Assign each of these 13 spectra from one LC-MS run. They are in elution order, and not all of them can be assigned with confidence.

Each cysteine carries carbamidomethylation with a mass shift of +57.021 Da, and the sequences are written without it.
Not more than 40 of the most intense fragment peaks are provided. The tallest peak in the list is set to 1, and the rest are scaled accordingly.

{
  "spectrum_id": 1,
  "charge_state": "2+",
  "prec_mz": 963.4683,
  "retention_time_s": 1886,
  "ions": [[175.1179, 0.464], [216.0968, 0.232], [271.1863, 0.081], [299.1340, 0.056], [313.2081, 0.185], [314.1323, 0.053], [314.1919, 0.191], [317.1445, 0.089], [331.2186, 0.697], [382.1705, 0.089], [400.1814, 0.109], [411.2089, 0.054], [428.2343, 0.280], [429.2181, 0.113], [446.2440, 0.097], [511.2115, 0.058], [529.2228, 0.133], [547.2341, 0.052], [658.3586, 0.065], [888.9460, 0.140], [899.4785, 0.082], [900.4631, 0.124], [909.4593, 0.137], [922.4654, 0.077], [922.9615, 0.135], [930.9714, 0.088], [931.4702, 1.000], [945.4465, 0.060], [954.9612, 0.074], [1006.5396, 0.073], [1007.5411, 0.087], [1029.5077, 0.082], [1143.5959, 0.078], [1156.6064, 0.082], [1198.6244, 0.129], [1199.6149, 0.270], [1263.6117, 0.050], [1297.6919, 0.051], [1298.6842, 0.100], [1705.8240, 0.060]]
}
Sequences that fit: {"TNTTEVGLEM[Oxidation]QFLN[Deamidated]RR": "strong, 90%"}
Modifications: oxidation on M10 and deamidation on N14; Chemical formula: C80H132N24O29S; Theoretical neutral mass: 1924.9313 Da; Organism: Flavobacterium johnsoniae
Marked peaks:
y1 175.1179
b2 216.0968
b3-H2O 299.1340
y2-H2O 313.2081
y2-NH3 314.1919
b3 317.1445
y2 331.2186
b4-H2O 400.1814
y3-H2O 428.2343
y3-NH3 429.2181
y3 446.2440
b5-H2O 529.2228
b5 547.2341
p-CH4SO²⁺ 931.4702
b9 945.4465
p-NH3²⁺ 954.9612
y10-NH3 1263.6117

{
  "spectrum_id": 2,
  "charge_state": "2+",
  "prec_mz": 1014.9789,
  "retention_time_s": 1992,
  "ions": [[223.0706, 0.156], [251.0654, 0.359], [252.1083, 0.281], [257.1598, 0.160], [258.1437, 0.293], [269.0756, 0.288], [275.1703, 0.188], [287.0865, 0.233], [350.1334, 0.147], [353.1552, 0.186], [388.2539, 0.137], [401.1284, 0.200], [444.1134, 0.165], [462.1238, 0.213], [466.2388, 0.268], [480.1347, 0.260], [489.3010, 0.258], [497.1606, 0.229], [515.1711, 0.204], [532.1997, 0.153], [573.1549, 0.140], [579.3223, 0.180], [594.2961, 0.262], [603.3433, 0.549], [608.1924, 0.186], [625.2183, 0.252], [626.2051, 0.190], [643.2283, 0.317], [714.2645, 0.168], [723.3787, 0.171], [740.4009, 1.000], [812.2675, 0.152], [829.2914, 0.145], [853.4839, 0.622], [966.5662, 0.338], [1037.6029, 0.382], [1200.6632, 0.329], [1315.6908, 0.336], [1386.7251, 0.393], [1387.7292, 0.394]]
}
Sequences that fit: {"[Acetyl]-EDNNQADYAIIHNTLQK": "strong, 85%"}
Modifications: acetylation on the N-terminus; Chemical formula: C86H133N25O32; Theoretical neutral mass: 2027.9548 Da; Organism: Flavobacterium johnsoniae
Marked peaks:
internal HN 252.1083
y2-H2O 257.1598
y2-NH3 258.1437
b2-H2O 269.0756
y2 275.1703
b2 287.0865
internal ADY 350.1334
internal HNT 353.1552
y3 388.2539
b3 401.1284
internal IHNT 466.2388
y4 489.3010
b4-H2O 497.1606
b4 515.1711
y5 603.3433
b5-H2O 625.2183
b5-NH3 626.2051
b5 643.2283
b6 714.2645
y6-NH3 723.3787
y6 740.4009
b7-NH3 812.2675
b7 829.2914
y7 853.4839
y8 966.5662
y9 1037.6029
y10 1200.6632
y11 1315.6908
y12 1386.7251
y12 13C 1387.7292

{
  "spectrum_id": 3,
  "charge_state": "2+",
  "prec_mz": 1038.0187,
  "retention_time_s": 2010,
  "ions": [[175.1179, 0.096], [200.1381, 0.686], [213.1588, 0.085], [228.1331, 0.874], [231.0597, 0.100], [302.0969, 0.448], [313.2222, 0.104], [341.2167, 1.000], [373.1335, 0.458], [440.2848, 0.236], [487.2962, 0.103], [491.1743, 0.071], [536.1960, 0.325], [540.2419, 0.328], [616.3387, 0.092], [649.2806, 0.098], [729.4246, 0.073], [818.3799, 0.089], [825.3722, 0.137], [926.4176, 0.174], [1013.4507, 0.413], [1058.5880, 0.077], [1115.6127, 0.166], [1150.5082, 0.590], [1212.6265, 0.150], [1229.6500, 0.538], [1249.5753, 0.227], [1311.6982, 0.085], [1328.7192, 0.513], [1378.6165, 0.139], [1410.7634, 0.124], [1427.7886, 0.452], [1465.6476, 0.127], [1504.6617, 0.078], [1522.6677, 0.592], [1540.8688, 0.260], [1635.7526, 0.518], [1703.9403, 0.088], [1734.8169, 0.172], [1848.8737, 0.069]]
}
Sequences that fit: {"NILVIGSEVHSTGLDM[Dioxidation]TTR": "strong, 85%"}
Modifications: dioxidation on M16; Chemical formula: C86H147N25O32S; Theoretical neutral mass: 2074.0365 Da; Organism: Flavobacterium johnsoniae
Marked peaks:
y1 175.1179
a2 200.1381
internal LV 213.1588
b2 228.1331
a3 313.2222
b3 341.2167
b4 440.2848
y4 540.2419
y15²⁺ 818.3799
y7 825.3722
y8 926.4176
y9 1013.4507
y10 1150.5082
y11 1249.5753
y12 1378.6165
y13 1465.6476
y14-H2O 1504.6617
y14 1522.6677
y15 1635.7526
y16 1734.8169

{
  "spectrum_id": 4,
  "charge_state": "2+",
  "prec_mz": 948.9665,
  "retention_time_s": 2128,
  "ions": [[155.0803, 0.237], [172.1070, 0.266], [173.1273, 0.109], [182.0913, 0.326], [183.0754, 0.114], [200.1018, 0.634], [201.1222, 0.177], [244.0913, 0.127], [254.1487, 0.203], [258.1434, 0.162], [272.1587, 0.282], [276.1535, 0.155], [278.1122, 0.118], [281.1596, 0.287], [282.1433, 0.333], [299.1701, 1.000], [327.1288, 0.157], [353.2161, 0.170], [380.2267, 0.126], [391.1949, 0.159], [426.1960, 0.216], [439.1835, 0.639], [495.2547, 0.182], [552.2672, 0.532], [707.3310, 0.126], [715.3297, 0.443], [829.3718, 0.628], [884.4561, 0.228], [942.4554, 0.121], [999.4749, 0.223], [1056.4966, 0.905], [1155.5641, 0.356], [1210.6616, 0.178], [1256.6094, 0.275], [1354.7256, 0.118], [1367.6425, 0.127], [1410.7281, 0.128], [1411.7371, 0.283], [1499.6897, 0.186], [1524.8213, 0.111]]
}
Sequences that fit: {"QAVVDQTVGGINYLM[Dioxidation]EK": "strong, 90%"}
Modifications: dioxidation on M15; Chemical formula: C81H133N21O29S; Theoretical neutral mass: 1895.9299 Da; Organism: Flavobacterium johnsoniae
Marked peaks:
a2 172.1070
internal TV-CO 173.1273
b2-H2O 182.0913
b2-NH3 183.0754
b2 200.1018
internal TV 201.1222
internal DQ 244.0913
y2-H2O 258.1434
y2 276.1535
internal NY 278.1122
b3-H2O 281.1596
b3-NH3 282.1433
b3 299.1701
b4-H2O 380.2267
internal INY 391.1949
y3 439.1835
b5-H2O 495.2547
y4 552.2672
y5 715.3297
y6 829.3718
y7 942.4554
y8 999.4749
y9 1056.4966
y10 1155.5641
y11 1256.6094
y12-NH3 1367.6425
y13 1499.6897

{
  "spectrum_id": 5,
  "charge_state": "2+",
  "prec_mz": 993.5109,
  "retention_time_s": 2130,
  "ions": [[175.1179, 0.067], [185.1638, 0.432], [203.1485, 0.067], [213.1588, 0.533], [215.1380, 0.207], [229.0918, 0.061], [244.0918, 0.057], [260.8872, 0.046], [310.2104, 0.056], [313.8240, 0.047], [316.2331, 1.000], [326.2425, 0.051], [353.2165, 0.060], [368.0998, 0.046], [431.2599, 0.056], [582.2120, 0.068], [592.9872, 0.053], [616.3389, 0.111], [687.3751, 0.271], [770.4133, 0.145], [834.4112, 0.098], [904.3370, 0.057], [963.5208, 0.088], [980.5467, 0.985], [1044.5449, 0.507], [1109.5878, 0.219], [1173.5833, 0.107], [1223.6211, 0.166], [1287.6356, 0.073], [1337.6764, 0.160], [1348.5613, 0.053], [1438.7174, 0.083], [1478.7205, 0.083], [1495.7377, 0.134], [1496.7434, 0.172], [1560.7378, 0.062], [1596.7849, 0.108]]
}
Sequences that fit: {"IVITGTNNEPLM[Oxidation]AGQDIR[Dimethyl]": "strong, 85%"}
Modifications: oxidation on M12 and dimethylation on R18; Chemical formula: C84H144N24O29S; Theoretical neutral mass: 1985.0252 Da; Organism: Flavobacterium johnsoniae
Marked peaks:
a2 185.1638
y1 203.1485
b2 213.1588
internal IT 215.1380
internal NN 229.0918
internal NE 244.0918
y2 316.2331
b3 326.2425
y3 431.2599
y5 616.3389
y6 687.3751
y7-CH4SO 770.4133
y7 834.4112
y9-CH4SO 980.5467
y9 1044.5449
y10-CH4SO 1109.5878
y10 1173.5833
y11 1287.6356
y12-CH4SO 1337.6764
y13-CH4SO 1438.7174
y14-CH4SO 1495.7377
y14-CH4SO 13C 1496.7434
y15-CH4SO 1596.7849

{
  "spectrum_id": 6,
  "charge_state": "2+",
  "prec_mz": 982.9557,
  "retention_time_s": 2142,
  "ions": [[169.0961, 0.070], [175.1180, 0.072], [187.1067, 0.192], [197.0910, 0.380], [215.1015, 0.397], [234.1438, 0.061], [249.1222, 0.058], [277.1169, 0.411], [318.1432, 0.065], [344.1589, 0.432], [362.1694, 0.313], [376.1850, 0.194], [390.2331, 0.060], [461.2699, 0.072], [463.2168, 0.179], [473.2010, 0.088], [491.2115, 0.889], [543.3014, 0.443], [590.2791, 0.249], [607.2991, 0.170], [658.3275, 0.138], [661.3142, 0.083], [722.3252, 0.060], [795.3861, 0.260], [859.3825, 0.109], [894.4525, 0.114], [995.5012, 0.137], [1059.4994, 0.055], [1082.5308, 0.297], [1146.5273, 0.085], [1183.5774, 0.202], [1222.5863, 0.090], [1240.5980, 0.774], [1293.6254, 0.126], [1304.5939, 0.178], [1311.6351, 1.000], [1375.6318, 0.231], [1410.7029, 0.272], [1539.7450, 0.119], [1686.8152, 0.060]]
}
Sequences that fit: {"[Delta:H(2)C(2)]-STFEVAGTSTVHDWVM[Oxidation]R": "moderate, 75%", "[Delta:H(2)C(2)]-STFEVAGTSTVHDW[Oxidation]VMR": "very weak, 15%"}
Organism: Flavobacterium johnsoniae
Marked peaks, taking the likeliest candidate:
y1 175.1180
a2 187.1067
b2-H2O 197.0910
b2 215.1015
internal TF 249.1222
internal FE 277.1169
b3-H2O 344.1589
b3 362.1694
internal FEV 376.1850
a4 463.2168
b4-H2O 473.2010
b4 491.2115
y4-CH4SO 543.3014
b5 590.2791
y4 607.2991
y5-CH4SO 658.3275
b6 661.3142
y5 722.3252
y6-CH4SO 795.3861
y6 859.3825
y7-CH4SO 894.4525
y8-CH4SO 995.5012
y8 1059.4994
y9-CH4SO 1082.5308
y9 1146.5273
y10-CH4SO 1183.5774
y11-CH4SO 1240.5980
y11 1304.5939
y12-CH4SO 1311.6351
y12 1375.6318
y13-CH4SO 1410.7029
y14-CH4SO 1539.7450
y15-CH4SO 1686.8152

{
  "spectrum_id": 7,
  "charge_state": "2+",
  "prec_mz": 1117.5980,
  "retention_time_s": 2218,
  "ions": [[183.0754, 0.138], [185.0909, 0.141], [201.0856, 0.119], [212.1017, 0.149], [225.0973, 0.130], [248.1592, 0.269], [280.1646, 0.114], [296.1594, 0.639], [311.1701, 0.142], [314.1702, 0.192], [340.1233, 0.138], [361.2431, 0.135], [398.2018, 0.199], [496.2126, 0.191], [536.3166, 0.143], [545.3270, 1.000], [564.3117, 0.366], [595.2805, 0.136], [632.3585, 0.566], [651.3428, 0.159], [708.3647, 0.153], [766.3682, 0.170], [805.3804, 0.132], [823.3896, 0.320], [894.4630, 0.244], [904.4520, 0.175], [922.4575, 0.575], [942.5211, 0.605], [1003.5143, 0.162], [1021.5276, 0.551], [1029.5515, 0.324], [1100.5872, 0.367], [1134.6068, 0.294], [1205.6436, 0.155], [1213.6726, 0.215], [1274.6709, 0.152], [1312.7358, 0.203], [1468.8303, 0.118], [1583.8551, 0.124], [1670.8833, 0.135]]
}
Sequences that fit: {"[Acetyl]-ASILHSDGVVIASPNVSPSLTK": "strong, 90%"}
Modifications: acetylation on the N-terminus; Chemical formula: C98H164N26O33; Theoretical neutral mass: 2233.1954 Da; Organism: Flavobacterium johnsoniae
Marked peaks:
b2-H2O 183.0754
internal SP 185.0909
b2 201.0856
internal PN 212.1017
internal HS 225.0973
y2 248.1592
b3-H2O 296.1594
internal PNV 311.1701
b3 314.1702
internal HSD 340.1233
y3 361.2431
internal SPNV 398.2018
a5 536.3166
y5 545.3270
b5 564.3117
y6 632.3585
b6 651.3428
b7 766.3682
b8-H2O 805.3804
b8 823.3896
a9 894.4630
b9-H2O 904.4520
b9 922.4575
y9 942.5211
b10-H2O 1003.5143
b10 1021.5276
y10 1029.5515
y11 1100.5872
b11 1134.6068
b12 1205.6436
y12 1213.6726
b13-H2O 1274.6709
y13 1312.7358
y15 1468.8303
y16 1583.8551
y17 1670.8833

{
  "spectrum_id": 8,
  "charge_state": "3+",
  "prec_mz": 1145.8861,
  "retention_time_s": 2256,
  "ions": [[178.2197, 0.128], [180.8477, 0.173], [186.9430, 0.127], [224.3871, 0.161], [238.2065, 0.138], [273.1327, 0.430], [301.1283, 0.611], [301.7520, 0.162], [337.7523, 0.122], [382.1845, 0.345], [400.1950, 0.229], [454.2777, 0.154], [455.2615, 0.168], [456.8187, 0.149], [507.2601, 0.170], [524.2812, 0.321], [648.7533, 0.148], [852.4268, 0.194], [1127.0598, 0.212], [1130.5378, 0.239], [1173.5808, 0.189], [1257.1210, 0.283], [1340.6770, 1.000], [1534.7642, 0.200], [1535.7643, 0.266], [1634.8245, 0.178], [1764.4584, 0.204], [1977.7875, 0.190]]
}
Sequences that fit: {"HYVLDM[Oxidation]FPYPSGAGLHVGHPLGYIASDVYSR via the M+1 peak": "strong, 90%"}
Modifications: oxidation on M6; Chemical formula: C159H228N40O44S; Theoretical neutral mass: 3433.6554 Da; Organism: Flavobacterium johnsoniae
Marked peaks:
a2 273.1327
b2 301.1283
b3-H2O 382.1845
b3 400.1950
y4-NH3 507.2601
y4 524.2812
y22²⁺ 1127.0598
y10 1130.5378
y24²⁺ 1257.1210
y12 1340.6770
y14 1534.7642
y14 13C 1535.7643

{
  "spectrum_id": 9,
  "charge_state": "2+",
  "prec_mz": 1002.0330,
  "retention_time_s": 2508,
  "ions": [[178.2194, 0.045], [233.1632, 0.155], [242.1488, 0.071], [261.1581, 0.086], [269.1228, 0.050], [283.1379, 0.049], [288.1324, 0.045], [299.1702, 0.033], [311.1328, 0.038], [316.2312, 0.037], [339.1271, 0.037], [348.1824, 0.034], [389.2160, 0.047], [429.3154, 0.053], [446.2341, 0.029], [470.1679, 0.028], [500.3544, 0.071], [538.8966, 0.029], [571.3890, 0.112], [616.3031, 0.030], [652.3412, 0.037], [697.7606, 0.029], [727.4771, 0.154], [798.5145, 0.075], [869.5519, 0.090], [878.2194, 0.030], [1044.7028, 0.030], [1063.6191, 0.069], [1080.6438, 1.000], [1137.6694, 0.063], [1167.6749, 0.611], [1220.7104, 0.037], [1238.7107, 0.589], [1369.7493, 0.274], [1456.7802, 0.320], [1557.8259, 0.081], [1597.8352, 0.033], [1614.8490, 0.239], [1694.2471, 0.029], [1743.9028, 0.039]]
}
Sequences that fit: {"FLQGTSMASPNAAGVAALIR[Dimethyl]": "strong, 90%"}
Modifications: dimethylation on R20; Chemical formula: C88H147N25O26S; Theoretical neutral mass: 2002.0670 Da; Organism: Flavobacterium johnsoniae
Marked peaks:
a2 233.1632
internal LQ 242.1488
b2 261.1581
internal PNA 283.1379
internal LQG 299.1702
y2 316.2312
b3 389.2160
y3 429.3154
b4 446.2341
y4 500.3544
y5 571.3890
b6-H2O 616.3031
y7 727.4771
y8 798.5145
y9 869.5519
y11-NH3 1063.6191
y11 1080.6438
y12 1167.6749
y13-H2O 1220.7104
y13 1238.7107
y14 1369.7493
y15 1456.7802
y16 1557.8259
y17-NH3 1597.8352
y17 1614.8490

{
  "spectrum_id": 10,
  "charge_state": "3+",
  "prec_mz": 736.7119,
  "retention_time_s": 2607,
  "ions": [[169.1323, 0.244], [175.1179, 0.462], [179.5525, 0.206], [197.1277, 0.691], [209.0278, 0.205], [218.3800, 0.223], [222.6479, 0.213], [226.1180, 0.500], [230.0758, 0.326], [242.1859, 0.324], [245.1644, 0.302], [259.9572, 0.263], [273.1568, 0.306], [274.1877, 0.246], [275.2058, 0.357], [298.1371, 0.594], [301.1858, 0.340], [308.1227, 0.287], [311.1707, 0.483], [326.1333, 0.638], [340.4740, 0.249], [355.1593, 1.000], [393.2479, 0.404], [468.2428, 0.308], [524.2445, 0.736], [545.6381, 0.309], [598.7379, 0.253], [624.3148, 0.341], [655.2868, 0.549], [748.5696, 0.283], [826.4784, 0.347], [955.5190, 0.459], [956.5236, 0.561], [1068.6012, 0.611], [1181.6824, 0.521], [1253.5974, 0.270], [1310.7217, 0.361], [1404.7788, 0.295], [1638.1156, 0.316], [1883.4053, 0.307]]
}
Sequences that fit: {"[Delta:H(2)C(2)]-IGNSGSMPQEIIEGFAYLKK": "weak, 40%"}
Marked peaks:
a2 169.1323
b2 197.1277
y2 275.2058
b3 311.1707
internal PQE 355.1593
internal PQEI 468.2428
b6-H2O 524.2445
b7-H2O 655.2868
y7 826.4784
y8 955.5190
y9 1068.6012
y10 1181.6824
b12 1253.5974
y11 1310.7217

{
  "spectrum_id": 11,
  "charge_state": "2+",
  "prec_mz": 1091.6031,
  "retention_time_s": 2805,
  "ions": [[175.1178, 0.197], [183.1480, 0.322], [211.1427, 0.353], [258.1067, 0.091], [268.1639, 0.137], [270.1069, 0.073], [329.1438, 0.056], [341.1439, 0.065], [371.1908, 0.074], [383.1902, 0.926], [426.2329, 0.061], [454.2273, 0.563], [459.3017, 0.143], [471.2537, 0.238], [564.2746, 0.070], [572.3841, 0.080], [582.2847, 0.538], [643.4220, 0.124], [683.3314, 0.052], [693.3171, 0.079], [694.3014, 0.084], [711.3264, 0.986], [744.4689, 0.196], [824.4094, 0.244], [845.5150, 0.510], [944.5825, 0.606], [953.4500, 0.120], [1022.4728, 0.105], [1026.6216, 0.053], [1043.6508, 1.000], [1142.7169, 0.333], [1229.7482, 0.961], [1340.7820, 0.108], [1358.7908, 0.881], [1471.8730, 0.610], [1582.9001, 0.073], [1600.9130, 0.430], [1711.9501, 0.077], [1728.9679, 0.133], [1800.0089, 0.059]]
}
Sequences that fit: {"[Delta:H(2)C(2)]-LAGDAQELESVVVTTALGVKR": "strong, 85%"}
Modifications: an acetaldehyde adduct on the N-terminus; Theoretical neutral mass: 2181.2005 Da; Organism: Flavobacterium johnsoniae
Marked peaks:
y1 175.1178
a2 183.1480
b2 211.1427
internal QE 258.1067
b3 268.1639
internal AQE 329.1438
internal QEL 371.1908
b4 383.1902
a5 426.2329
b5 454.2273
y4 459.3017
b6-H2O 564.2746
y5 572.3841
b6 582.2847
y6 643.4220
a7 683.3314
b7-H2O 693.3171
b7-NH3 694.3014
b7 711.3264
y7 744.4689
b8 824.4094
y8 845.5150
y9 944.5825
b9 953.4500
b10-H2O 1022.4728
y10-NH3 1026.6216
y10 1043.6508
y11 1142.7169
y12 1229.7482
y13-H2O 1340.7820
y13 1358.7908
y14 1471.8730
y15-H2O 1582.9001
y15 1600.9130
y16-NH3 1711.9501
y16 1728.9679
y17 1800.0089

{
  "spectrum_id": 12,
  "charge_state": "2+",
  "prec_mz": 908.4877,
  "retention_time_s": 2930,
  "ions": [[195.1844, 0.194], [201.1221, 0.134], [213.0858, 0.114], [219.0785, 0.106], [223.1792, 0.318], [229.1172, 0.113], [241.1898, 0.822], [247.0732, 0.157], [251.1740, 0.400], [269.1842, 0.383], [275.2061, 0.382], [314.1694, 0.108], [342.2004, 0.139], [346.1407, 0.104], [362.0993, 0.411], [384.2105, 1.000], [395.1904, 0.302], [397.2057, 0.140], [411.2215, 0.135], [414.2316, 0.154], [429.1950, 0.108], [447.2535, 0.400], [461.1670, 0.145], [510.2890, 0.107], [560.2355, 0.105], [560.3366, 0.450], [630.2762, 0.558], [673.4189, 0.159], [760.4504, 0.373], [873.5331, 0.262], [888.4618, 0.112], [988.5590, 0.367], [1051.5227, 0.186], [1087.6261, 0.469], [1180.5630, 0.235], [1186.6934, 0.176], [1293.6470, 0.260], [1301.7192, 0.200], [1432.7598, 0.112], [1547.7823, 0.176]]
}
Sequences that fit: {"[Acetyl]-LLDMDVVDISIIGDKK": "strong, 85%"}
Modifications: acetylation on the N-terminus; Chemical formula: C80H138N18O27S; Theoretical neutral mass: 1814.9700 Da; Organism: Flavobacterium johnsoniae
Marked peaks:
internal IS 201.1221
internal DM-CO 219.0785
internal LD 229.1172
a2 241.1898
internal DM 247.0732
b2-H2O 251.1740
b2 269.1842
y2 275.2061
internal DVV 314.1694
internal MDV 346.1407
internal DMD 362.0993
b3 384.2105
internal IGDK 414.2316
internal DVVD 429.1950
y4 447.2535
internal DMDV 461.1670
y5 560.3366
b5 630.2762
y6 673.4189
y7 760.4504
y8 873.5331
y9 988.5590
y10 1087.6261
y11 1186.6934
y12 1301.7192
y13 1432.7598
y14 1547.7823

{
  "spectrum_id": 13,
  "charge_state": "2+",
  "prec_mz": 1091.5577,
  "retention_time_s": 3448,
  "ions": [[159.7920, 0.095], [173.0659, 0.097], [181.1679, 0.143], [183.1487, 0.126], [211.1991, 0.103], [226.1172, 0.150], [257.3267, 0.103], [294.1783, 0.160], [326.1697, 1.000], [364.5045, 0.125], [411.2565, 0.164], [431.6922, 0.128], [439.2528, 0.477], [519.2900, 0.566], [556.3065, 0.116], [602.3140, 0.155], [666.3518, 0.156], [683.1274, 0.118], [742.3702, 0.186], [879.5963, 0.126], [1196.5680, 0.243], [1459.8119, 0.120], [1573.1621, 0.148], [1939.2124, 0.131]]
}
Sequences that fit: {"[Delta:H(2)C(2)]-ALDLYGTIIGWSEAFPQFK": "weak, 40%"}
Marked peaks:
a2 183.1487
internal PQ 226.1172
y2 294.1783
b3 326.1697
a4 411.2565
b4 439.2528
y4 519.2900
b5 602.3140
y5 666.3518
b7-H2O 742.3702
y10 1196.5680

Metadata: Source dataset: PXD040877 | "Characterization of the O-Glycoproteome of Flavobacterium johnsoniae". Taxonomy: Flavobacterium johnsoniae UW101. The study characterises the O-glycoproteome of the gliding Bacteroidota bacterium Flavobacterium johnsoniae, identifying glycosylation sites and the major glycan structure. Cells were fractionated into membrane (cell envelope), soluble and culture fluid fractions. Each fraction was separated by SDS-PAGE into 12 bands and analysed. Recorded for this sample: strain: UW101; material: soluble fraction; extract: SDS-PAGE gel bands, trypsin digest. Peptides were produced with trypsin as the protease. These spectra were measured on Orbitrap Fusion Lumos.